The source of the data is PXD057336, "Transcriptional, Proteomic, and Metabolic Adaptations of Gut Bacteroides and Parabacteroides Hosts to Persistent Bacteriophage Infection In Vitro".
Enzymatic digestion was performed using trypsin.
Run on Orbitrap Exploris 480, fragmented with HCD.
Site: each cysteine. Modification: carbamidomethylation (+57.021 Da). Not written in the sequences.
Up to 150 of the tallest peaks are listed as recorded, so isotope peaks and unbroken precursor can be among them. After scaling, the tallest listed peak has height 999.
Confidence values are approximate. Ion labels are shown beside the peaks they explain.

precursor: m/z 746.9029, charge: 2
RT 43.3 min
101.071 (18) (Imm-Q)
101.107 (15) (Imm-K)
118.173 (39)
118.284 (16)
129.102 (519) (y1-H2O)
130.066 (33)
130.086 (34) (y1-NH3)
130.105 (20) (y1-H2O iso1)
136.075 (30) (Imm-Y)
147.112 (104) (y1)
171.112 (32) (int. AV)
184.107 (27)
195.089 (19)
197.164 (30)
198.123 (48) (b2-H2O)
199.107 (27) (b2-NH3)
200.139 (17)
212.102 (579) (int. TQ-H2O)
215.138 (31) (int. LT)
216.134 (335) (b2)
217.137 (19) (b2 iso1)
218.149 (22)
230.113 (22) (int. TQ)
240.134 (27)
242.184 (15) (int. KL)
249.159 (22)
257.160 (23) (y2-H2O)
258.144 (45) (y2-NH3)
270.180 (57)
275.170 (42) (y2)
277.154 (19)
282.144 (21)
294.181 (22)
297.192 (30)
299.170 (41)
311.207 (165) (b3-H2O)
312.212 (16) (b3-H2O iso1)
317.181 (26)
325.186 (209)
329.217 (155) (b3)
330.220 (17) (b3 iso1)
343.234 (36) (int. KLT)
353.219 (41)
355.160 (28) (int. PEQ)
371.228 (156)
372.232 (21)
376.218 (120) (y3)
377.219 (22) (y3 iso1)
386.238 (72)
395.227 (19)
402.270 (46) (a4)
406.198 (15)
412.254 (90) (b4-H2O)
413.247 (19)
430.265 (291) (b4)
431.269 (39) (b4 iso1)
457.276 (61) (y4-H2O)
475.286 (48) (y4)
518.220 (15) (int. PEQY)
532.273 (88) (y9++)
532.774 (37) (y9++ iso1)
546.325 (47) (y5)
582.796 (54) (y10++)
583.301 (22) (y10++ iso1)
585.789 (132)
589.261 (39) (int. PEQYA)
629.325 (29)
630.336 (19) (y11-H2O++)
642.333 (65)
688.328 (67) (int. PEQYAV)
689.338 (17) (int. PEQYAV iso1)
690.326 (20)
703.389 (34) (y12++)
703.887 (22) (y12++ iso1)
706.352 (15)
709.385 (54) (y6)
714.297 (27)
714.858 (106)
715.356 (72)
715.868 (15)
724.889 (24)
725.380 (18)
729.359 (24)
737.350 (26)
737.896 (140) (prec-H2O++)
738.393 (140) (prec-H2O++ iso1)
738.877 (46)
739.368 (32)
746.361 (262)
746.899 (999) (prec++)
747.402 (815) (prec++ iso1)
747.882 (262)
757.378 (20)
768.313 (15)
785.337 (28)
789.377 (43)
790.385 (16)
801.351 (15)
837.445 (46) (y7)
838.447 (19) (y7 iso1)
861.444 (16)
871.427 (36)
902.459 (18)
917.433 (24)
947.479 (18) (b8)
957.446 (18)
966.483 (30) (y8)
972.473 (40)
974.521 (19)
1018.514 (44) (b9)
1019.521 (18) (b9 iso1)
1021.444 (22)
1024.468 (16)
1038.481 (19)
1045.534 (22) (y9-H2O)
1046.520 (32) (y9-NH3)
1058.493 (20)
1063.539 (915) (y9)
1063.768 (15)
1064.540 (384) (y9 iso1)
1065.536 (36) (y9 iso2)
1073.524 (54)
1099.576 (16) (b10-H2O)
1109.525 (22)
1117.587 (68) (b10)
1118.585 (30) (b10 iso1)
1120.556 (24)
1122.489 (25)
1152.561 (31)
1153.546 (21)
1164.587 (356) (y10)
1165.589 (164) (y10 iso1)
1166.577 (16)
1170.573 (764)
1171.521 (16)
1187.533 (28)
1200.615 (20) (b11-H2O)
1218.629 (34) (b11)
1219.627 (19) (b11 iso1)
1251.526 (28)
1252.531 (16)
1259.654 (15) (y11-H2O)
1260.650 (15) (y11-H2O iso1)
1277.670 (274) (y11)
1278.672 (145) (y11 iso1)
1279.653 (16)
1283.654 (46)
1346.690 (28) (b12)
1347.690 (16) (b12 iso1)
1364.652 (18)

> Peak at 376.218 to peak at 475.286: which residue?
Measured gap 99.068 versus residue mass 99.068: a match to valine (V).

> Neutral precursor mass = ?
1491.791 Da, which is the difference m/z − 1.00728 multiplied by 2.

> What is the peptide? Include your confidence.
1. SKLTPEQYAVTQK - 99%

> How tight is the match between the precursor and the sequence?
We calculate m/z 746.9039, so the error is -1.4 ppm.

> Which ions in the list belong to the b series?
b2, b3, b4, b8, b9, b10, b11 and b12.